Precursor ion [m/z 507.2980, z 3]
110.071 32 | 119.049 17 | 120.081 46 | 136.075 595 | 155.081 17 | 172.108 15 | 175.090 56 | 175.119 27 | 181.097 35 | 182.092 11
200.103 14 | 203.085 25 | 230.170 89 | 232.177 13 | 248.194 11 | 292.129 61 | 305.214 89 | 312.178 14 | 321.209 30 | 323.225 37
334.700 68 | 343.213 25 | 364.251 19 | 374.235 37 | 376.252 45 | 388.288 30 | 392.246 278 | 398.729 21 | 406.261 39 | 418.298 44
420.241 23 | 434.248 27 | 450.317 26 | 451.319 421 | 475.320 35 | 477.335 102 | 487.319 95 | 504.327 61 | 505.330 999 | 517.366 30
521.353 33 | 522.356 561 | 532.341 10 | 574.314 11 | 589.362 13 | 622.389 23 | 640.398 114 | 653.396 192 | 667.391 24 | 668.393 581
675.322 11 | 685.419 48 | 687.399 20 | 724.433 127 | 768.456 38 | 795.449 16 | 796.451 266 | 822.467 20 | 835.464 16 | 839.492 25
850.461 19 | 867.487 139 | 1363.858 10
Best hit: (tmtpro)-SLYQAMAK(tmtpro) - 99%
Modifications: a TMTpro tag on the N-terminus and a TMTpro tag on K8
Molecular formula: C56[13C]14H116N12[15N]4O18S
Monoisotopic mass: 1518.8725 Da
Intensity explained: 81%
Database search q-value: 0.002
From protein: Serpin H1 (Serpinh1, P19324)
Location: 52-59
Precursor neutral mass: 1518.872 Da
Peptide ends: one end was not made by the enzyme
Peak annotations:
136.075: imm. Y
172.108: int. QA-CO
175.090: int. AM-CO
200.103: int. QA
203.085: int. AM
292.129: int. YQ
305.214: intact tag
364.251: a1
392.246: b1
451.319: y1
477.335: a2
487.319: b2-H2O
505.330: b2
522.356: y2
640.398: a3
653.396: y3
668.393: b3
724.433: y4
768.456: a4
796.451: b4
835.464: y5-NH3
839.492: a5
850.461: b5-NH3
867.487: b5

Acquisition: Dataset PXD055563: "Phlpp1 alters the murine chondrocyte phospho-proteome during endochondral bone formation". The sample was sourced from Mus musculus. Recorded for this sample: material: chondrocytes; extract: total protein (unenriched); fraction: 05. Digest: trypsin. For these measurements the instrument was Orbitrap Fusion Lumos.